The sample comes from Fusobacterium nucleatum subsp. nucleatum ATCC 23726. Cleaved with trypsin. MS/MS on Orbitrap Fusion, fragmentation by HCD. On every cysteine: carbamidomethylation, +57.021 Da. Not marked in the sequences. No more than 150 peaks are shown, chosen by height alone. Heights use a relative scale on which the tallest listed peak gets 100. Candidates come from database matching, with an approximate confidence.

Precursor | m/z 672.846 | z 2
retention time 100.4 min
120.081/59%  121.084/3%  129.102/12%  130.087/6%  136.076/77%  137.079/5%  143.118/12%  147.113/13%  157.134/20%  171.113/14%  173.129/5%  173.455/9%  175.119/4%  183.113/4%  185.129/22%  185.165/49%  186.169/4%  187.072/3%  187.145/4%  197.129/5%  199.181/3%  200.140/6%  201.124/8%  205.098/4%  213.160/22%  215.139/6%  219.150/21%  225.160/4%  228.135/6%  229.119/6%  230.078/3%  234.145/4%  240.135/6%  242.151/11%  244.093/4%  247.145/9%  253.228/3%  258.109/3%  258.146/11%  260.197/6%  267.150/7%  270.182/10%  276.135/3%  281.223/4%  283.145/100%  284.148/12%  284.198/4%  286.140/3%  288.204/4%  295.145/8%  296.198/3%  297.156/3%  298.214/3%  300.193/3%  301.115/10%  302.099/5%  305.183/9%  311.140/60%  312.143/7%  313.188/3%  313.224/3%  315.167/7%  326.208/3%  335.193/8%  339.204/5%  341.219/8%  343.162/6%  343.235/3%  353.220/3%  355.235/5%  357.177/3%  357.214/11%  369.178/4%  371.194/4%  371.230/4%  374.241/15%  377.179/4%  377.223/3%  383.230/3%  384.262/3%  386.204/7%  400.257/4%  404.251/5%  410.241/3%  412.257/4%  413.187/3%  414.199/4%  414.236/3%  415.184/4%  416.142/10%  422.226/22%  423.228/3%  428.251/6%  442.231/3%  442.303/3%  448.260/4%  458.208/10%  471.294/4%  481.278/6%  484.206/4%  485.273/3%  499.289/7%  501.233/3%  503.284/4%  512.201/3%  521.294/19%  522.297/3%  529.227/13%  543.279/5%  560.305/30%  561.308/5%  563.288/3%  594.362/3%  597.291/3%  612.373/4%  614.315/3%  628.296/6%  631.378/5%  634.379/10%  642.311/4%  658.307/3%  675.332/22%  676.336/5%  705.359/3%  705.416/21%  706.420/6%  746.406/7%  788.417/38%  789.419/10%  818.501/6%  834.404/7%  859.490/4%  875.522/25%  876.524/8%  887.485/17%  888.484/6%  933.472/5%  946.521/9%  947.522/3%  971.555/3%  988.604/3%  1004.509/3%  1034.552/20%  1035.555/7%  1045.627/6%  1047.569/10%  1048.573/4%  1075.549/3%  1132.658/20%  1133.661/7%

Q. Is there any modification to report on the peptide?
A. No modification to report.

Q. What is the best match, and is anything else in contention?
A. {"YFFVLDGENIK": "99%"}

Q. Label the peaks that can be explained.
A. imm. F = 120.081 | imm. F M+1 = 121.084 | y_1-H2O+ = 129.102 | y_1-NH3+ = 130.087 | imm. Y = 136.076 | imm. Y M+1 = 137.079 | y_1+ = 147.113 | GE internal = 187.072 | NI-CO internal = 200.140 | LD-CO internal = 201.124 | FV-CO internal = 219.150 | NI internal = 228.135 | LD internal = 229.119 | EN internal = 244.093 | FV internal = 247.145 | y_2+ = 260.197 | FF-CO internal = 267.150 | a_2+ = 283.145 | a_2+ M+1 = 284.148 | LDG internal = 286.140 | FF internal = 295.145 | GEN internal = 301.115 | DGE internal = 302.099 | b_2+ = 311.140 | b_2+ M+1 = 312.143 | ENI internal = 357.177 | y_3-NH3+ = 357.214 | y_3+ = 374.241 | GENI internal = 414.199 | LDGE internal = 415.184 | DGEN internal = 416.142 | b_3+ = 458.208 | y_4-H2O+ = 485.273 | y_4+ = 503.284 | y_5-NH3+ = 543.279 | y_5+ = 560.305 | y_5+ M+1 = 561.308 | y_6-NH3+ = 658.307 | y_6+ = 675.332 | y_6+ M+1 = 676.336 | y_7+ = 788.417 | y_7+ M+1 = 789.419 | y_8+ = 887.485 | y_8+ M+1 = 888.484 | y_9+ = 1034.552 | y_9+ M+1 = 1035.555
Apparently also in the isolation window: VLSGLGIAIVSTSK [z=2] - b_2+ = 213.160 | y_2+ = 234.145 | b_3+ = 300.193 | y_3+ = 335.193 | y_4+ = 422.226 | y_5+ = 521.294 | y_6+ = 634.379 | y_7+ = 705.416 | y_8+ = 818.501 | y_9+ = 875.522 | y_10+ = 988.604 | y_11+ = 1045.627 | y_12+ = 1132.658